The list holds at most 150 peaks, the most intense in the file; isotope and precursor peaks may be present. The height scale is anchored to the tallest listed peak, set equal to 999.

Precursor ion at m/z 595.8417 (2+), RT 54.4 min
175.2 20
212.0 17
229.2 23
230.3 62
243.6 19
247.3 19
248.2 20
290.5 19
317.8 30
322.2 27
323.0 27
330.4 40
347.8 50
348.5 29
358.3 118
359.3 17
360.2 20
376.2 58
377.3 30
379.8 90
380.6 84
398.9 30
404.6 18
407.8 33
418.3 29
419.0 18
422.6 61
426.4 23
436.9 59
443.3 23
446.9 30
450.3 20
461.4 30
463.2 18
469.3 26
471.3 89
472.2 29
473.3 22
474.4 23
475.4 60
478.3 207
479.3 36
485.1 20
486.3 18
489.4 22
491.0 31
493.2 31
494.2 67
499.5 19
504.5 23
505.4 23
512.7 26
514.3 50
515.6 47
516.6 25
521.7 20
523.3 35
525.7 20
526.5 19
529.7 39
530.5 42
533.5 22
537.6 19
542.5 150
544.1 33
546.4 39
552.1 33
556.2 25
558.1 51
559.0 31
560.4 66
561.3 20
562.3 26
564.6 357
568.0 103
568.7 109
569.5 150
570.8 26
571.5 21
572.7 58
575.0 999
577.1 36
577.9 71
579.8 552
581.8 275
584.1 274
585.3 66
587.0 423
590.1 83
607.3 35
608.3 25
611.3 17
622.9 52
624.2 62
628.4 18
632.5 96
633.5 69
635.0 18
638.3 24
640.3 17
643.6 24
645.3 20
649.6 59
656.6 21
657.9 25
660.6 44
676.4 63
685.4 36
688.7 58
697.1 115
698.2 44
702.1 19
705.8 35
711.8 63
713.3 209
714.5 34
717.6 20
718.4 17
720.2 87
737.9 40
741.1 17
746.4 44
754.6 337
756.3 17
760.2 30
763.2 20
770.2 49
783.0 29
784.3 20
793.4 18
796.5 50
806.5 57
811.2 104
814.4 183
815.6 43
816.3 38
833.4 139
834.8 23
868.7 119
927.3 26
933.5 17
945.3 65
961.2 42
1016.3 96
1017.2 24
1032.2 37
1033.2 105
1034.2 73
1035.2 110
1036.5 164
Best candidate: [TMT6plex]-QLLETMAR
Posterior probability: 99%
Formula: C48[13C]4H92N13[15N]O15S | Monoisotopic mass: 1189.6692 Da | Precursor mass error: -0.3 ppm | Backbone bonds with an ion: 6 of 7 | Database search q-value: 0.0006 | Neutral mass: 1189.669 Da | Residues the ladder does not order: M6-A7
Interpreted peaks: 478.3 = y4, 720.2 = y6, 833.4 = y7, 358.3 = b1, 471.3 = b2, 584.1 = b3, 713.3 = b4, 814.4 = b5, 1016.3 = b7, 590.1 = y5-NH3, 796.5 = b5-H2O, 587.0 = parent-H2O++, 359.3 = b1 M+1, 472.2 = b2 M+1, 479.3 = y4 M+1, 585.3 = b3 M+1, 714.5 = b4 M+1, 1017.2 = b7 M+1

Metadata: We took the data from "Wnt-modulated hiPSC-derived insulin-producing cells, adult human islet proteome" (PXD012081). Sampled organism(s): Homo sapiens. Conditions of this sample: run type: fraction series; material: hiPSC-derived pancreatic endocrine cells and adult pancreatic islets (mixed in TMT pool); extract: basic pH reversed-phase peptide fraction. The peptides come from proteins digested with trypsin. Mass spectrometer: Orbitrap Fusion. Fragmentation method: CID. The fragment scans are low resolution (about ±0.5 m/z).